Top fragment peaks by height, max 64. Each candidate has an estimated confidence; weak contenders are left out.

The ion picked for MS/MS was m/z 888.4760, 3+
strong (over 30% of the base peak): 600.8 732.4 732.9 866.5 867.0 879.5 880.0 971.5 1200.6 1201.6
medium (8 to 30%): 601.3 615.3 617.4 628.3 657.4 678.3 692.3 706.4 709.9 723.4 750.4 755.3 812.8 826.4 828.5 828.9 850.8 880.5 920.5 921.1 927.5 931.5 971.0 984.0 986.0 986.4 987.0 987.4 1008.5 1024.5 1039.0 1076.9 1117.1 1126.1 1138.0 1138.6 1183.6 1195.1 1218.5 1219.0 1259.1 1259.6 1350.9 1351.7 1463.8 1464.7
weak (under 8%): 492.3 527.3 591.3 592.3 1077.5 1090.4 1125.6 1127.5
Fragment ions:
- 600.8: y11++
- 617.4: y5+
- 657.4: y12++
- 723.4: b7+
- 732.4: b14++
- 828.5: y15++
- 867.0: b17++
- 920.5: y17++ or b9-NH3+
- 931.5: y8+
- 971.0: y18++
- 1008.5: b10+
- 1024.5: b20++
- 1077.5: y20++
- 1125.6: y21++
- 1138.0: b22++
- 1183.6: y11-NH3+
- 1200.6: y11+
- 1201.6: y11+ 13C
- 1350.9: b13+
- 1351.7: b13+ 13C
- 1463.8: b14+
- 1464.7: b14+ 13C
Top candidate: EGLNPLVTLADLNLPDGNSLDLLEK
Confidence in the match: 0.90
Lower-ranked matches: none found
PTMs: none | Molecular formula: C117H195N29O41 | Calculated monoisotopic mass: 2662.4065 Da | Mass error: -0.1 ppm | Intensity explained: 40% | Bond coverage: 9 of 24 | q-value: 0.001 | Protein: Sigma-54-dependent Fis family transcriptional regulator (BAE27_08435, A0A1E7YM74) | Residues: 44-68 | Organism: Acidithiobacillus caldus

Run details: The analysed material came from Acidithiobacillus caldus. Experimental condition: material: planktonic cells. The digesting enzyme was trypsin. MS/MS acquired on LTQ Orbitrap Elite. The fragment scans are low resolution (about ±0.5 m/z).